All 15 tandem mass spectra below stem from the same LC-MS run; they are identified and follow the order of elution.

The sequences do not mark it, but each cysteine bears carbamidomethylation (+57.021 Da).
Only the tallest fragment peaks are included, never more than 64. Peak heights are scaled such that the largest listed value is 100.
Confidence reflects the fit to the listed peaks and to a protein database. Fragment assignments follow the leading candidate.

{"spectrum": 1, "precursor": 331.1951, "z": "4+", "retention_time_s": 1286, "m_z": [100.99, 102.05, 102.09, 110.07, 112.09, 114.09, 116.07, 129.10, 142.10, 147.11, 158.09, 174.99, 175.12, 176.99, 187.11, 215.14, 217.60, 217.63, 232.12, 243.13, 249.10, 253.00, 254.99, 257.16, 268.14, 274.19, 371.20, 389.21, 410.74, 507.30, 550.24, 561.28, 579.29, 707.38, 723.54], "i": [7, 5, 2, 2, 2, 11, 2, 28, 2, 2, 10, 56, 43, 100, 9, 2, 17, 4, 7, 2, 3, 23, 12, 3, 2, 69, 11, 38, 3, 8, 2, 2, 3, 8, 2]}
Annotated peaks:
175.12	y1 +R
274.19	y2 +V
389.21	y3 +D
507.30	b4
410.74	b7++ +IEA
158.09	y1-NH3
257.16	y2-NH3
371.20	y3-H2O
102.05	immonium E
110.07	immonium H
112.09	immonium R-NH3
Best candidate: LKQHIEAIDVR
Posterior probability: 99%
Lower-ranked matches: -
Elemental formula: C58H100N18O17
Share of listed intensity explained: 38%
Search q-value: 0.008
Taxon: Homo sapiens

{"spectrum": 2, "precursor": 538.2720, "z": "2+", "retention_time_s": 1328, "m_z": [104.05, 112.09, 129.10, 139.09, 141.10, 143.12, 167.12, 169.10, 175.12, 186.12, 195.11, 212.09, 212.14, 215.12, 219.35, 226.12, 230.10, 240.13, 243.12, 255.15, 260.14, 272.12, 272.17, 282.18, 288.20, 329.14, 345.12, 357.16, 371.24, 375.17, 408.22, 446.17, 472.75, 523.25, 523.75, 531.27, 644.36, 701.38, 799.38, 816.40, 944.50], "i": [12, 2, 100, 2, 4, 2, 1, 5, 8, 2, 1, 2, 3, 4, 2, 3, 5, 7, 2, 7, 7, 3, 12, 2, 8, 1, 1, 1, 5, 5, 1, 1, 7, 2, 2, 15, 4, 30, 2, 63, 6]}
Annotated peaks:
175.12	y1 +R
272.17	y2 +P
371.24	y3 +V
531.27	y4 +C
644.36	y5 +L
701.38	y6 +G
816.40	y7 +D
944.50	y8 +K
472.75	y8++
260.14	b2 +MK
375.17	b3 +D
255.15	y2-NH3
799.38	y7-NH3
243.12	b2-NH3
357.16	b3-H2O
446.17	int. DGLC
104.05	immonium M
112.09	immonium R-NH3
Best candidate: MKDGLCVPR
Posterior probability: 99%
Lower-ranked matches: -
Elemental formula: C44H78N14O13S2
Share of listed intensity explained: 53%
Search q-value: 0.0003
Taxon: Homo sapiens

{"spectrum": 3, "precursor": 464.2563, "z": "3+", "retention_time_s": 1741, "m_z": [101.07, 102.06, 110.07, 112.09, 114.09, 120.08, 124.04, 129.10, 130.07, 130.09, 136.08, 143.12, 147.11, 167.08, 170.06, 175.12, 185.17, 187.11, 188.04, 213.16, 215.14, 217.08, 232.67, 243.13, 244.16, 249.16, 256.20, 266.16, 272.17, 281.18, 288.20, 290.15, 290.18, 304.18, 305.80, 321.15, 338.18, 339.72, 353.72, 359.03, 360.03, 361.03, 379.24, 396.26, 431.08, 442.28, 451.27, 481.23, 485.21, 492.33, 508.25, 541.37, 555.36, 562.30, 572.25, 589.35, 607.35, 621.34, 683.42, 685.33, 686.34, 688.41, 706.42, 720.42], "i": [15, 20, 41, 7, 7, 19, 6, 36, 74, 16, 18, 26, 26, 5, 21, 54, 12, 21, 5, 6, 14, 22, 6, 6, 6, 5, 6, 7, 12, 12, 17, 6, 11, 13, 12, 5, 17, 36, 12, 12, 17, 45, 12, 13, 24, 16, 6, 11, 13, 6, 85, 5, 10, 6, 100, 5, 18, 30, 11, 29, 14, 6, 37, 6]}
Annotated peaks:
175.12	y1 +R
338.18	y2 +Y
485.21	y3 +M(+15.99)
572.25	y4 +S
685.33	y5 +I
266.16	b2 +HK
379.24	b3 +L
492.33	b4 +I
607.35	b5 +D
304.18	b5++
706.42	b6 +V
353.72	b6++
321.15	y2-NH3
508.25	y4-CH4SO
621.34	y5-CH4SO
589.35	b5-H2O
688.41	b6-H2O
110.07	immonium H
112.09	immonium R-NH3
136.08	immonium Y
Best candidate: HKLIDVISM(+15.99)YR
Posterior probability: 99%
Lower-ranked matches: -
Elemental formula: C62H103N17O17S
Share of listed intensity explained: 43%
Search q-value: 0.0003
Taxon: Homo sapiens

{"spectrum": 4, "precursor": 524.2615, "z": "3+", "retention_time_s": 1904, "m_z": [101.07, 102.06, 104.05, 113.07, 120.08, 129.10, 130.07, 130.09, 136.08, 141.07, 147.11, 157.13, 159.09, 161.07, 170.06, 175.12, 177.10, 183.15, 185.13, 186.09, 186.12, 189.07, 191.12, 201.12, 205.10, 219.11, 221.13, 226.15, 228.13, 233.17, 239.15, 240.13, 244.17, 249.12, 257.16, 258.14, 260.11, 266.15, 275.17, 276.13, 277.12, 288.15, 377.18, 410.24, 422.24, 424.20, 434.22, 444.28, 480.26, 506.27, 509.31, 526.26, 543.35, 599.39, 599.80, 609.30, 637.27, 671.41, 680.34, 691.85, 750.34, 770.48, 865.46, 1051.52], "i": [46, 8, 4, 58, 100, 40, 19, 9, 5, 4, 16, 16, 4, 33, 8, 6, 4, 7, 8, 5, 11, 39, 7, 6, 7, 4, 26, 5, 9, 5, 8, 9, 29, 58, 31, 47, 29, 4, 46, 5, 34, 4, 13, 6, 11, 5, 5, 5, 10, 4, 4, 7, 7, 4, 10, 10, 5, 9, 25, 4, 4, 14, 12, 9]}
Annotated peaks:
175.12	y1 +R
480.26	y4 +FTG
609.30	y5 +E
680.34	y6 +A
865.46	y8 +GK
1051.52	y10 +GE
526.26	y10++
599.80	y11++ +F
691.85	y13++ +AL
189.07	b2 +GM
260.11	b3 +A
161.07	a2
257.16	int. GKA
102.06	immonium E
104.05	immonium M
120.08	immonium F
Best candidate: GMALFGEGKAEFTGR
Posterior probability: 99%
Lower-ranked matches: -
Elemental formula: C69H107N19O21S
Share of listed intensity explained: 34%
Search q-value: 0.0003
Taxon: Homo sapiens

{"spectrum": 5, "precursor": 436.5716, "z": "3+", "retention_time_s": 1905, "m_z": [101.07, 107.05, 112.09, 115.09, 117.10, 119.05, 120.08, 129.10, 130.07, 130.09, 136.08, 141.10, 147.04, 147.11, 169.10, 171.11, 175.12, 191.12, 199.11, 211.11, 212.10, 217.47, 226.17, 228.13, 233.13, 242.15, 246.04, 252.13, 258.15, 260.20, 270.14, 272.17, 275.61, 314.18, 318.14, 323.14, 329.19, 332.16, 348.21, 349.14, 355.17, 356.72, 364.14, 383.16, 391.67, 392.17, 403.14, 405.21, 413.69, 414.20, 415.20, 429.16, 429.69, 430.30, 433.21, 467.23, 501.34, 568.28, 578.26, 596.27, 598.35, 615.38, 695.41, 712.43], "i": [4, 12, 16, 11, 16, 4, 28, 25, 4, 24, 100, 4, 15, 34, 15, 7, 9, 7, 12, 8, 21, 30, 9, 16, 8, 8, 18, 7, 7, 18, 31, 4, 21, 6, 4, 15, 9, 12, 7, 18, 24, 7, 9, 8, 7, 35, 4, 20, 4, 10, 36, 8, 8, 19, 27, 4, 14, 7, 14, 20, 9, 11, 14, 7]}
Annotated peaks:
147.11	y1 +K
260.20	y2 +I
430.30	y4 +GL
501.34	y5 +A
615.38	y6 +N
712.43	y7 +P
356.72	y7++
199.11	b2 +TP
270.14	b3 +A
433.21	b4 +Y
596.27	b5 +Y
129.10	y1-H2O
130.09	y1-NH3
598.35	y6-NH3
695.41	y7-NH3
348.21	y7-NH3++
252.13	b3-H2O
415.20	b4-H2O
578.26	b5-H2O
171.11	a2
242.15	a3
405.21	a4
568.28	a5
141.10	int. PA-CO
169.10	int. PA
212.10	int. PN
332.16	int. PAY
136.08	immonium Y
Best candidate: TPAYYPNAGLIK
Posterior probability: 99%
Lower-ranked matches: -
Elemental formula: C62H94N14O17
Share of listed intensity explained: 56%
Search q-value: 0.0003
Taxon: Homo sapiens

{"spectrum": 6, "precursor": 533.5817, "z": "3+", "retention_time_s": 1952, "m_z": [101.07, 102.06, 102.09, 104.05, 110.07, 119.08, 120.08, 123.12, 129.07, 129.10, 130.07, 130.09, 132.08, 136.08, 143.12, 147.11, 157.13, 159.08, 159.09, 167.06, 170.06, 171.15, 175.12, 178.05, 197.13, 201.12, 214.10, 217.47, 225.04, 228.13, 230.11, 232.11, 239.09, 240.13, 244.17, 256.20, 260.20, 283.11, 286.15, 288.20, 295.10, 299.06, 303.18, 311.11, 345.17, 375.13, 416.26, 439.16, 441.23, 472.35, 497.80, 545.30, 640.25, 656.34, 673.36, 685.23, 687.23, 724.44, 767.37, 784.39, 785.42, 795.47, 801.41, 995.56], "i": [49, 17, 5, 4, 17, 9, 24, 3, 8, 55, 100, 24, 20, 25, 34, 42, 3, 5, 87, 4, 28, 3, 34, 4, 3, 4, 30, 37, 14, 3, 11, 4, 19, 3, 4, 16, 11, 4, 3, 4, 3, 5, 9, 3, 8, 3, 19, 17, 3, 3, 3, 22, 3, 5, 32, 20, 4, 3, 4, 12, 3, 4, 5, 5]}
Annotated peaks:
175.12	y1 +R
303.18	y2 +Q
416.26	y3 +L
545.30	y4 +E
673.36	y5 +Q
311.11	b2 +M(+15.99)Y
439.16	b3 +Q
685.23	b5 +MD
286.15	y2-NH3
656.34	y5-NH3
784.39	y6-NH3
283.11	a2
101.07	immonium Q
102.06	immonium E
104.05	immonium M
136.08	immonium Y
Best candidate: M(+15.99)YQMDIQQELQR
Posterior probability: 98%
Lower-ranked matches: -
Elemental formula: C66H107N19O23S2
Share of listed intensity explained: 28%
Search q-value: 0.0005
Taxon: Homo sapiens

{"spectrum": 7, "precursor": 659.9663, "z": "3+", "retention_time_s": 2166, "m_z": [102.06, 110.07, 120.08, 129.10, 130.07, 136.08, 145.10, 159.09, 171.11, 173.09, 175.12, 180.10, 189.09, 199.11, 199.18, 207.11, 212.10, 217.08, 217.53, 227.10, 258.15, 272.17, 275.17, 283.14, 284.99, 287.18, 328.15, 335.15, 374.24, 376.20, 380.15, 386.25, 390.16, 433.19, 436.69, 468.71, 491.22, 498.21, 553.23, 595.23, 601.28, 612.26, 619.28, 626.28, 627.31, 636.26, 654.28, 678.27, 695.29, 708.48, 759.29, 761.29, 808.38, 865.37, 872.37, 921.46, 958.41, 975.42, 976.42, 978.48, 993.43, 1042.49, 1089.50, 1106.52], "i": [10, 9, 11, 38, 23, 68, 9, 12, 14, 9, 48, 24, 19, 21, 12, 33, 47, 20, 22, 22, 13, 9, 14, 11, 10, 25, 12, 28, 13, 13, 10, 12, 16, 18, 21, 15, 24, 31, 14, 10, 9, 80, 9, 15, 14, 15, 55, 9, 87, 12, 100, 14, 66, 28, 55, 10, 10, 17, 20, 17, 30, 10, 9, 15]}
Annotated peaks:
175.12	y1 +R
335.15	y2 +C
498.21	y3 +Y
612.26	y4 +N
759.29	y5 +M(+15.99)
380.15	y5++
872.37	y6 +I
436.69	y6++
1042.49	y8 +GL
199.11	b2 +TP
328.15	b3 +E
491.22	b4 +Y
654.28	b5 +Y
865.37	b7 +PN
993.43	b9 +AG
1106.52	b10 +L
595.23	y4-NH3
695.29	y5-CH4SO
808.38	y6-CH4SO
921.46	y7-CH4SO
978.48	y8-CH4SO
636.26	b5-H2O
975.42	b9-H2O
171.11	a2
212.10	int. PN
227.10	int. PE
283.14	int. PNA
390.16	int. PEY
553.23	int. PEYY
102.06	immonium E
136.08	immonium Y
Best candidate: TPEYYPNAGLIM(+15.99)NYCR
Posterior probability: 99%
Lower-ranked matches: -
Elemental formula: C87H128N22O27S2
Share of listed intensity explained: 66%
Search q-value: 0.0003
Taxon: Homo sapiens

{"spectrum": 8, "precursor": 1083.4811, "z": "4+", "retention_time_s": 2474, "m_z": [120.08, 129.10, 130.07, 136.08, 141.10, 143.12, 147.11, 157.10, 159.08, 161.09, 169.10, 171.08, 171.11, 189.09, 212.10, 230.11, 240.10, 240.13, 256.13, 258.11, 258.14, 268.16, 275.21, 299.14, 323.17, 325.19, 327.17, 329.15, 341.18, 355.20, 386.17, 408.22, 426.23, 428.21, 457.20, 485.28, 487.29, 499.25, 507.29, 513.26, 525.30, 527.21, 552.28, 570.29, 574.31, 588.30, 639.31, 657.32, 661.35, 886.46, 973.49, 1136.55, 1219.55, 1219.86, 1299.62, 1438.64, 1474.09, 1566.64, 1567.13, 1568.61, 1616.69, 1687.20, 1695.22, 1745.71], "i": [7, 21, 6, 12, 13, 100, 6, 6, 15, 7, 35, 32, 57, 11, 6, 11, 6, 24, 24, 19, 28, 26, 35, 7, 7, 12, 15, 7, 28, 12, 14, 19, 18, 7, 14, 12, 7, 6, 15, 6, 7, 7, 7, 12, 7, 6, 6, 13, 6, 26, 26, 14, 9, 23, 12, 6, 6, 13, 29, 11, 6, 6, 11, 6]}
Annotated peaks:
147.11	y1 +K
275.21	y2 +K
487.29	y4 +PD
574.31	y5 +S
661.35	y6 +S
886.46	y8 +PQ
973.49	y9 +S
1136.55	y10 +Y
1299.62	y11 +Y
1566.64	y26++
1695.22	y29++ +GTV
1219.55	y32+++ +PAV
171.11	b2 +GI
258.14	b3 +S
588.30	b7
129.10	y1-H2O
240.13	b3-H2O
341.18	b4-H2O
428.21	b5-H2O
499.25	b6-H2O
570.29	b7-H2O
657.32	b8-H2O
143.12	a2
141.10	int. PA-CO
157.10	int. VG
159.08	int. SA
161.09	int. ST-CO
169.10	int. PA
171.08	int. ST-H2O
189.09	int. ST
212.10	int. SAA-H2O
230.11	int. SAA
256.13	int. ASP
268.16	int. PAV
325.19	int. PAVG
327.17	int. AASP
355.20	int. SPAV
426.23	int. PAVGT
525.30	int. PAVGTV
120.08	immonium F
136.08	immonium Y
1567.13	y26++ iso1
Best candidate: GISTSAASPAVGTVGMDMDEDDDFSKWNFYYSPQSSPDKK
Posterior probability: 90%
Lower-ranked matches: -
Elemental formula: C188H276N46O68S2
Share of listed intensity explained: 78%
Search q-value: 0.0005
Taxon: Homo sapiens

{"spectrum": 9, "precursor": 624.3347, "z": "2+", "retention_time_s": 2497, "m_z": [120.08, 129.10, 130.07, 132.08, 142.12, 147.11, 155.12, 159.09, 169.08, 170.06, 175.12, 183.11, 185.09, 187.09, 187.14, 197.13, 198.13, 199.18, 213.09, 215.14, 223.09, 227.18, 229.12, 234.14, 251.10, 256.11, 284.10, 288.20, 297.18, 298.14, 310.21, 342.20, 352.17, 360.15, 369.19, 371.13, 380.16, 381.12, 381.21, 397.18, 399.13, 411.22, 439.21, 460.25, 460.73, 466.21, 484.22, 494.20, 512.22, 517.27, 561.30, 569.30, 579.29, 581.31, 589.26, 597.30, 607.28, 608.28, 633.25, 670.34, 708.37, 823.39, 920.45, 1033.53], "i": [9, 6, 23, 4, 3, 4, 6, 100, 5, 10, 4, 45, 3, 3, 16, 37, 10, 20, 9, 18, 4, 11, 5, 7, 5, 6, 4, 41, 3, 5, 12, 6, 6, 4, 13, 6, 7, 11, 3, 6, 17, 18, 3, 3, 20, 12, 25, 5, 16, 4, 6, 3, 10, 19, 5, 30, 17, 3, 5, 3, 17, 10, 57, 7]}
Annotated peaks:
175.12	y1 +R
288.20	y2 +L
460.25	y4 +GD
561.30	y5 +T
708.37	y6 +F
823.39	y7 +D
920.45	y8 +P
460.73	y8++
1033.53	y9 +L
517.27	y9++
215.14	b2 +IT
197.13	b2-H2O
310.21	b3-H2O
187.14	a2
360.15	int. PDF
633.25	int. PDFTGD
120.08	immonium F
Best candidate: ITLPDFTGDLR
Posterior probability: 99%
Lower-ranked matches: -
Elemental formula: C56H90N14O18
Share of listed intensity explained: 33%
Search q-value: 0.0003
Taxon: Homo sapiens

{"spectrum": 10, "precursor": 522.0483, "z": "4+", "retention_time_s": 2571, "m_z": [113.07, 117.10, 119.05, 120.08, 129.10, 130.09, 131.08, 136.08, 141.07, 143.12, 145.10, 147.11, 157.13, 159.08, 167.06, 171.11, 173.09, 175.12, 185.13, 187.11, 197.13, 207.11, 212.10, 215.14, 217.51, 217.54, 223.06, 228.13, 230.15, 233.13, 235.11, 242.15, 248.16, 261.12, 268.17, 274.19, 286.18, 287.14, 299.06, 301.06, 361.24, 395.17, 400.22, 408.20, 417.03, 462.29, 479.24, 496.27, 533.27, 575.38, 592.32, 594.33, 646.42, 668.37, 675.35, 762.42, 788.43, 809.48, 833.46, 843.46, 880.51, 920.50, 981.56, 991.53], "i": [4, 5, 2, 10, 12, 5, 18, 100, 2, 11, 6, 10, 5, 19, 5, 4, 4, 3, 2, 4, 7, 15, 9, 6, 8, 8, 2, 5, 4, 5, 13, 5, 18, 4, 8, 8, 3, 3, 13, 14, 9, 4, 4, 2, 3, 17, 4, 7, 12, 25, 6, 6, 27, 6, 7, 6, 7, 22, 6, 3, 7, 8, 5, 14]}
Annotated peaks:
147.11	y1 +K
248.16	y2 +T
361.24	y3 +L
462.29	y4 +T
575.38	y5 +L
809.48	y7 +YA
880.51	y8 +A
981.56	y9 +T
159.08	b2 +AS
287.14	b4 +AG
400.22	b5 +L
920.50	b11
991.53	b12 +A
496.27	b12++
129.10	y1-H2O
130.09	y1-NH3
230.15	y2-H2O
141.07	b2-H2O
212.10	b3-H2O
594.33	b14-H2O++
131.08	a2
143.12	int. GL-CO
145.10	int. TA-CO
157.13	int. AI-CO
171.11	int. GL
173.09	int. TA
185.13	int. AI
197.13	int. IT-H2O
207.11	int. AY-CO
215.14	int. IT
235.11	int. AY
242.15	int. AGL
268.17	int. AIT-H2O
286.18	int. AIT
136.08	immonium Y
Best candidate: ASAGLLGAHAAAITAYALTLTK
Posterior probability: 99%
Lower-ranked matches: -
Elemental formula: C94H157N25O28
Share of listed intensity explained: 68%
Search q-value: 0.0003

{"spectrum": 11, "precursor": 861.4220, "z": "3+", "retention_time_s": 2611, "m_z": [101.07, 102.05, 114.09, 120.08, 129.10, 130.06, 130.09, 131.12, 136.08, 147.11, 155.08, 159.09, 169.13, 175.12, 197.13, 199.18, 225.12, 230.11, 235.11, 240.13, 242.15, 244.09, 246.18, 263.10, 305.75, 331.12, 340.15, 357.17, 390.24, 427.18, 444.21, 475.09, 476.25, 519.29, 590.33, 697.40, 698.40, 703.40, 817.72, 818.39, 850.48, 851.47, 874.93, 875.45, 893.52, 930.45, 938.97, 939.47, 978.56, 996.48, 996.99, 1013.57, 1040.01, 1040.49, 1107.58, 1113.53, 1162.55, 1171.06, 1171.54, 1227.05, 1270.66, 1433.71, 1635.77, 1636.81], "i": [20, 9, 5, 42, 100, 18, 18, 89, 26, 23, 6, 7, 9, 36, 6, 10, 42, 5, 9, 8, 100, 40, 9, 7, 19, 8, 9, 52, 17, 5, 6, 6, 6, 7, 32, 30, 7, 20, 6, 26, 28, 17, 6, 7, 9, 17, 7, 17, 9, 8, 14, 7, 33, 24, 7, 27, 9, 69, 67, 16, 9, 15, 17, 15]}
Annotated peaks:
175.12	y1 +R
390.24	y3 +SK
519.29	y4 +E
590.33	y5 +A
703.40	y6 +I
850.48	y7 +F
978.56	y8 +K
1270.66	y10 +YE
1433.71	y11 +Y
1635.77	y13 +SD
818.39	y13++
874.93	y14++ +L
938.97	y15++ +Q
996.48	y16++ +D
1040.01	y17++ +S
1113.53	y18++ +F
1171.06	y19++ +D
242.15	b2 +LQ
357.17	b3 +D
930.45	y15-NH3++
1162.55	y19-NH3++
225.12	b2-NH3
340.15	b3-NH3
235.11	int. FS
244.09	int. QD
263.10	int. DF
331.12	int. SDQ
101.07	immonium Q
102.05	immonium E
120.08	immonium F
136.08	immonium Y
Best candidate: LQDFSDQLSDYYEKFIAESKR
Posterior probability: 99%
Lower-ranked matches: -
Elemental formula: C116H172N28O39
Share of listed intensity explained: 56%
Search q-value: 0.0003
Taxon: Homo sapiens

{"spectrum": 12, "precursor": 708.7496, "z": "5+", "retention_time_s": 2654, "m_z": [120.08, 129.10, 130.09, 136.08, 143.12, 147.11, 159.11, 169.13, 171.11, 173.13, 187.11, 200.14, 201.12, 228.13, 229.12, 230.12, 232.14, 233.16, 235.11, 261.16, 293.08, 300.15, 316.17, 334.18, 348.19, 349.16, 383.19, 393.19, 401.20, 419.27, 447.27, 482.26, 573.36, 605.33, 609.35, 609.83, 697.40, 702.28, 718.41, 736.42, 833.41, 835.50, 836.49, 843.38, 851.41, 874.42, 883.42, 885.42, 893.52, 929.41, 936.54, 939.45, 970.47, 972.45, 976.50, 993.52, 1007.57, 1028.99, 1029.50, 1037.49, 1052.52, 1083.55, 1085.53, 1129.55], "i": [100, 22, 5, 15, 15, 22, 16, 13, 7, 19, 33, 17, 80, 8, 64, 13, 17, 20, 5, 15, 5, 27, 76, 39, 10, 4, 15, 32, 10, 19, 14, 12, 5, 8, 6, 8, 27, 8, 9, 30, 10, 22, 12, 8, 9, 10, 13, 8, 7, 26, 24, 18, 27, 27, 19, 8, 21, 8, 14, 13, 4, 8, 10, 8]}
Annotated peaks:
147.11	y1 +K
874.42	y7
1037.49	y8 +Y
1028.99	y17++
1085.53	y18++ +L
833.41	y22+++
702.28	b6
929.41	b8 +LN
129.10	y1-H2O
130.09	y1-NH3
1129.55	b21-H2O++
235.11	a2
120.08	immonium F
136.08	immonium Y
1029.50	y17++ iso1
Best candidate: FDHTNSLNIAGLSLDFSSKLDNIYSSDKFYK
Posterior probability: 90%
Lower-ranked matches: -
Elemental formula: C160H239N39O52
Share of listed intensity explained: 23%
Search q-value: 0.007
Taxon: Homo sapiens

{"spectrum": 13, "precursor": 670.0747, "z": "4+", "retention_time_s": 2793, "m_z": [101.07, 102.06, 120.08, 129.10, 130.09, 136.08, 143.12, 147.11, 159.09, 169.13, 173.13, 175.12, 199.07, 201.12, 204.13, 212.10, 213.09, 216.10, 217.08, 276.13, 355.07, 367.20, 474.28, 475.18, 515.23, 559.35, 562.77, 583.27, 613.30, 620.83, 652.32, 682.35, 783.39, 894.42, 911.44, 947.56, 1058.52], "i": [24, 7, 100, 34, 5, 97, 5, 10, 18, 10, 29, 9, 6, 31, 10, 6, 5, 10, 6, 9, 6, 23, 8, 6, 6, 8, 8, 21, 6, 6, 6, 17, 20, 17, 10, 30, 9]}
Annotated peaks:
147.11	y1 +K
204.13	y2 +G
367.20	y3 +Y
583.27	y5 +TD
682.35	y6 +V
783.39	y7 +T
911.44	y8 +Q
1058.52	y9 +F
515.23	b9++
129.10	y1-H2O
130.09	y1-NH3
894.42	y8-NH3
562.77	b10-H2O++
101.07	a1
173.13	int. SL-CO
199.07	int. ES-H2O
201.12	int. SL
216.10	int. SQ
217.08	int. ES
276.13	int. FQ
102.06	immonium E
120.08	immonium F
136.08	immonium Y
Best candidate: QAKEPCVESLVSQYFQTVTDYGK
Posterior probability: 90%
Lower-ranked matches: -
Elemental formula: C118H181N29O40S
Share of listed intensity explained: 80%
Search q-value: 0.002
Taxon: Homo sapiens

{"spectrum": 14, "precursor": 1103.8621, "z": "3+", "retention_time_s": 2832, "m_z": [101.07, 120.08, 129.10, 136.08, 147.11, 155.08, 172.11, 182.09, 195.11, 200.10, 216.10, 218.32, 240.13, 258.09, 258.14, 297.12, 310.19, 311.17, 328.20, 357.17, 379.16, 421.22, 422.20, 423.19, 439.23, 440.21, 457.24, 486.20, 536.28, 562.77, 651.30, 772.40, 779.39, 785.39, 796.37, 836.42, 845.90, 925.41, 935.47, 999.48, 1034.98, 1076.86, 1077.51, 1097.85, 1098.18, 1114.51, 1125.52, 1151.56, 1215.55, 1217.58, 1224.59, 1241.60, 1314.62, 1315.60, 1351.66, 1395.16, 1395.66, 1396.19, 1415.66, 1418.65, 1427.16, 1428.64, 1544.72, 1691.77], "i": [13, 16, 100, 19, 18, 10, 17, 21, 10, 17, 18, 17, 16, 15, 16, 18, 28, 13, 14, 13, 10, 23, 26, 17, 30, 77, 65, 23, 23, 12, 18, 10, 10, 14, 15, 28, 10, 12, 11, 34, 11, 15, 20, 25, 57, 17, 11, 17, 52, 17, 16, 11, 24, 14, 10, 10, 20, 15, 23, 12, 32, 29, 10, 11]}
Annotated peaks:
147.11	y1 +K
423.19	y3 +M(+15.99)E
536.28	y4 +L
651.30	y5 +D
779.39	y6 +K
836.42	y7 +G
999.48	y8 +Y
1114.51	y9 +D
1215.55	y10 +T
1314.62	y11 +V
1415.66	y12 +T
845.90	y14++ +FQ
1034.98	y17++ +SQY
1427.16	y24++
200.10	b2 +QA
328.20	b3 +K
457.24	b4 +E
1241.60	b11
129.10	y1-H2O
258.14	y2-H2O
935.47	y8-CH4SO
1151.56	y10-CH4SO
1418.65	y24-NH3++
182.09	b2-H2O
310.19	b3-H2O
311.17	b3-NH3
439.23	b4-H2O
440.21	b4-NH3
796.37	b7-NH3
925.41	b8-NH3
1125.52	b10-NH3
562.77	b10-H2O++
1224.59	b11-NH3
101.07	a1
172.11	a2
1097.85	precursor-H2O+++
1098.18	precursor-NH3+++
216.10	int. SQ
258.09	int. PC
379.16	int. SQY
486.20	int. EPCV
120.08	immonium F
136.08	immonium Y
Best candidate: QAKEPCVESLVSQYFQTVTDYGKDLM(+15.99)EK
Posterior probability: 99%
Lower-ranked matches: -
Elemental formula: C144H225N35O50S2
Share of listed intensity explained: 76%
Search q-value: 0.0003
Taxon: Homo sapiens

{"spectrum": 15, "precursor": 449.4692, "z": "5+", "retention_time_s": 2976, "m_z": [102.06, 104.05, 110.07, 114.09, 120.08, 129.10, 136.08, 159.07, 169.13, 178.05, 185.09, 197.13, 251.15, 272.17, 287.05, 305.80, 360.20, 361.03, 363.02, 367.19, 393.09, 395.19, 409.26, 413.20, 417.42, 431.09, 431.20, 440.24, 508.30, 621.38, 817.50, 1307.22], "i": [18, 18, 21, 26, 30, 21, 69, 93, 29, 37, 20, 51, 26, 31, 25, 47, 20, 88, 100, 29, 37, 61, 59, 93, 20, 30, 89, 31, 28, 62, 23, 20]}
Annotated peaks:
272.17	y2 +PR
508.30	y4 +HV
621.38	y5 +L
817.50	y7 +PV
409.26	y7++
197.13	b2 +VP
169.13	a2
102.06	immonium E
110.07	immonium H
136.08	immonium Y
Best candidate: VPSYTLILPSLELPVLHVPR
Posterior probability: 90%
Lower-ranked matches: -
Elemental formula: C107H175N25O27
Share of listed intensity explained: 29%
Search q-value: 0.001
Taxon: Homo sapiens

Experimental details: The sample was prepared from Homo sapiens. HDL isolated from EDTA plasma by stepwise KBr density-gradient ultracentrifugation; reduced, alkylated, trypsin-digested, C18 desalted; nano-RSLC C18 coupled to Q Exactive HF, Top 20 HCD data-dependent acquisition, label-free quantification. The peptides come from proteins digested with trypsin.